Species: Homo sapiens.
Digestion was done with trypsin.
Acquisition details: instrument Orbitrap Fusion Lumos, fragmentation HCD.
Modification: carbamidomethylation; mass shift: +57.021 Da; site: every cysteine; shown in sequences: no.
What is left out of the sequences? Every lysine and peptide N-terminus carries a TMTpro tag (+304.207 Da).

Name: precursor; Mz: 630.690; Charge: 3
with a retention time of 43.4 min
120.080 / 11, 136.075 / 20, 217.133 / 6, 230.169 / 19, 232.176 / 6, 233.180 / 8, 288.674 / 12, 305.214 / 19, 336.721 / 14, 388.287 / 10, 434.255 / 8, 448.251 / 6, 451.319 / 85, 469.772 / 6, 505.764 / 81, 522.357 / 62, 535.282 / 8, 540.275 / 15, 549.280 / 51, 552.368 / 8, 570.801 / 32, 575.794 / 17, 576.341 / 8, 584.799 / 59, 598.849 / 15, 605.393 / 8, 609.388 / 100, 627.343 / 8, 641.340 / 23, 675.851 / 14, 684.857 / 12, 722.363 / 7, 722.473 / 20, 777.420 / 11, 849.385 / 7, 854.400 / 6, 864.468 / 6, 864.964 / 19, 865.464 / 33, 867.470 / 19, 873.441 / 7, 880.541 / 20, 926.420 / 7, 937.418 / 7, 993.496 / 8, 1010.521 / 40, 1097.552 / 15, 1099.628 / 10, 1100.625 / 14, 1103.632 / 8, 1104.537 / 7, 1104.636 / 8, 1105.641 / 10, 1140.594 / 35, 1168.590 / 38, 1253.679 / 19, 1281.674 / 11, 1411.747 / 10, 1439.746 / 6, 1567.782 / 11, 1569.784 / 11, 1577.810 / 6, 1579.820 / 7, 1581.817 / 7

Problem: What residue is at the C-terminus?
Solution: K, that is, lysine.

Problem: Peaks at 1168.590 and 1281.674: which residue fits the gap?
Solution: Gap: 113.084 | Match: leucine or isoleucine (L/I) | Residue mass: 113.084

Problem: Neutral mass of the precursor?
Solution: Computed: 1889.048 Da. Method: (m/z − 1.00728) × 3.

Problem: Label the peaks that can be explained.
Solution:
ion	m/z
immonium F	120.080
b2++	288.674
tag ion	305.214
b5++	448.251
y1	451.319
b6++	505.764
y2	522.357
b7-H2O++	540.275
b7++	549.280
b8-H2O++	575.794
b2	576.341
b8++	584.799
y3	609.388
b9++	641.340
b10-H2O++	675.851
b10++	684.857
y4	722.473
b4-NH3	777.420
y6	880.541
b6-NH3	993.496
b6	1010.521
b7	1097.552
a8	1140.594
b8	1168.590
a9	1253.679
b9	1281.674
y11-H2O	1411.747
b11	1439.746

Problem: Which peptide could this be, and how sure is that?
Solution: RDAFTDSAISAK, probability 0.99

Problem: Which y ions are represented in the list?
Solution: y1, y2, y3, y4 and y6.

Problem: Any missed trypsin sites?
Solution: Cleavage did not occur after R1; the total is 1.

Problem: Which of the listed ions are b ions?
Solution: b2, b5, b6, b7, b8, b9, b10 and b11.

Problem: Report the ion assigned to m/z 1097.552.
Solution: m/z 1097.552 is b7: the first 7 residues (RDAFTDS), charge 1+.